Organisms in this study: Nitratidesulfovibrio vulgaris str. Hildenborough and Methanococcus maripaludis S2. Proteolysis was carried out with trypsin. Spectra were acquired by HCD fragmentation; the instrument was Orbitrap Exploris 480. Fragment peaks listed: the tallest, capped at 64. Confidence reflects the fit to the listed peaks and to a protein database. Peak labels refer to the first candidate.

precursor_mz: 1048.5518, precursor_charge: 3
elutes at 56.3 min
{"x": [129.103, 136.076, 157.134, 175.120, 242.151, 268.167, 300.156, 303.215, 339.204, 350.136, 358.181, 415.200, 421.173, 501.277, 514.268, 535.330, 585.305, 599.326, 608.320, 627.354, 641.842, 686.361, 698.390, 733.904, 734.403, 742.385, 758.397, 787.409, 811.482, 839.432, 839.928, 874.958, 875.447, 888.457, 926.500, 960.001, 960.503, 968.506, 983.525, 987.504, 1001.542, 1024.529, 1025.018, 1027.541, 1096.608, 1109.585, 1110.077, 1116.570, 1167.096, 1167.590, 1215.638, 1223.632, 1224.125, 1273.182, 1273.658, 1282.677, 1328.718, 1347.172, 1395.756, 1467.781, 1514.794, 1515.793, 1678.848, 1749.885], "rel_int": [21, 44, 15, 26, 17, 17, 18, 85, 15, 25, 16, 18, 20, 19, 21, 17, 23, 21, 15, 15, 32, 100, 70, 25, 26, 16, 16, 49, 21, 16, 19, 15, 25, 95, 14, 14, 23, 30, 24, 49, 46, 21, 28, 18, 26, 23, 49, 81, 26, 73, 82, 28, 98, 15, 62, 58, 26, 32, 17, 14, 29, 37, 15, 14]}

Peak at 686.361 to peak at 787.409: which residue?
The two peaks differ by 101.048; this matches threonine (T), residue mass 101.048.

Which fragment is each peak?
175.120 y1 +R, 303.215 y2 +K, 686.361 y6, 787.409 y7 +T, 888.457 y8 +T, 1001.542 y9 +I, 501.277 y9++, 1116.570 y10 +D, 1215.638 y11 +V, 608.320 y11++, 1328.718 y12 +I, 1514.794 y14 +GE, 839.432 y15++ +Y, 874.958 y16++ +A, 960.001 y18++ +GI, 1024.529 y19++ +E, 1109.585 y21++ +GI, 1167.096 y22++ +D, 1223.632 y23++ +I, 1273.182 y24++ +V, 1515.793 y29++, 242.151 b3 +IAG, 339.204 b4 +P, 599.326 b6 +LM(ox), 698.390 b7 +V, 811.482 b8 +I, 926.500 b9 +D, 983.525 b10 +G, 1096.608 b11 +I, 1282.677 b13 +EG, 1395.756 b14 +I, 535.330 b6-CH4SO, 157.134 a2, 268.167 int GPL, 300.156 int GIE, 350.136 int YGE, 358.181 int PLM(ox), 415.200 int GPLM(ox), 421.173 int AYGE, 136.076 immonium Y, 839.928 y15++ M+1, 960.503 y18++ M+1

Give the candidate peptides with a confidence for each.
* IAGPLM(ox)VIDGIEGIAYGEIVDITTPNGDKR (0.99)

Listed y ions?
y1, y2, y6, y7, y8, y9, y10, y11, y12, y14, y15, y16, y18, y19, y21, y22, y23, y24 and y29.

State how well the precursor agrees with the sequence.
The computed m/z is 1048.5479; the error is therefore +3.7 ppm.

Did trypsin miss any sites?
It contains 1, located after K29.

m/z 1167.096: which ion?
Assignment for m/z 1167.096: y22++, i.e. the last 22 residues (DGIEGIAYGEIVDITTPNGDKR), charge 2+.